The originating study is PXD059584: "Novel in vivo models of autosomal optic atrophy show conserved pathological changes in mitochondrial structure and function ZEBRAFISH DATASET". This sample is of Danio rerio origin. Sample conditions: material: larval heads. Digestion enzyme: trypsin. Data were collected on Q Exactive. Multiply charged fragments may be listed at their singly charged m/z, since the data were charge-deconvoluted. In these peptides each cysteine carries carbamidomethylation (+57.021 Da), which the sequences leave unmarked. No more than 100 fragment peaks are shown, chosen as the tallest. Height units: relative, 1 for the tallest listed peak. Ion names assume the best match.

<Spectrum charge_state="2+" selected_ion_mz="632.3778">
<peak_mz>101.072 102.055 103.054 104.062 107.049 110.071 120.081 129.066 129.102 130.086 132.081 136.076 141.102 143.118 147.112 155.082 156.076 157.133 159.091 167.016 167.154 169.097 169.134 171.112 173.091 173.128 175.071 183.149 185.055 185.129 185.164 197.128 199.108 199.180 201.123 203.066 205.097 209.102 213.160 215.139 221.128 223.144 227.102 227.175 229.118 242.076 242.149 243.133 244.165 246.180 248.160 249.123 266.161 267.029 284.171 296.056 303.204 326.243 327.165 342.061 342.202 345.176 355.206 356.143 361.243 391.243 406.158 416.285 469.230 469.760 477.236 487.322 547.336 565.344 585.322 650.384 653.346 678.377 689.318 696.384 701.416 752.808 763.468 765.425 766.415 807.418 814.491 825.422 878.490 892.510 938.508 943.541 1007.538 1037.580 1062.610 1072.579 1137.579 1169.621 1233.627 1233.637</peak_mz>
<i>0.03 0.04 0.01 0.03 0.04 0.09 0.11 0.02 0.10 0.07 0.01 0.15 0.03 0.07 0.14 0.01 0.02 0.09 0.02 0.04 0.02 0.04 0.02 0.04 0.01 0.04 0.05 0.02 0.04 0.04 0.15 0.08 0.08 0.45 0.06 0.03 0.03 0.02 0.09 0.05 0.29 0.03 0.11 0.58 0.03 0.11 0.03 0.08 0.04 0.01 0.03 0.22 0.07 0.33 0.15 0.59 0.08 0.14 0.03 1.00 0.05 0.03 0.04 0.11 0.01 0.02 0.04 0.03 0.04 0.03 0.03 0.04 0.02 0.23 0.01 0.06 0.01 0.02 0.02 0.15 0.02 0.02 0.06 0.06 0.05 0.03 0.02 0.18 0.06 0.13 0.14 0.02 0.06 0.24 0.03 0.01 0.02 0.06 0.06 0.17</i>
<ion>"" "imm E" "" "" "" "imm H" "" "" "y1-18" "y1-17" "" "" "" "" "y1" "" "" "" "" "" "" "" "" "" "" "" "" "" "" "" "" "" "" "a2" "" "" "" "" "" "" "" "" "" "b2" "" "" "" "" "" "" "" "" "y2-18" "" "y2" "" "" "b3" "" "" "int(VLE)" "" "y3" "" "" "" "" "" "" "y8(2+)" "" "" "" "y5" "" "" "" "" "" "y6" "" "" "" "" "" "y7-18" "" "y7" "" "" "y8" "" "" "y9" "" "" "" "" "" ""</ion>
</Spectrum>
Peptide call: LLVLEMPLAHK, near certain
Formula: C59H102N14O14S | Matched intensity: 33% | Bond coverage: 8 of 10 | Protein match: Serpin H1 (serpinh1a, A8WFU6) | Order not fixed by the main ion series: P7-L8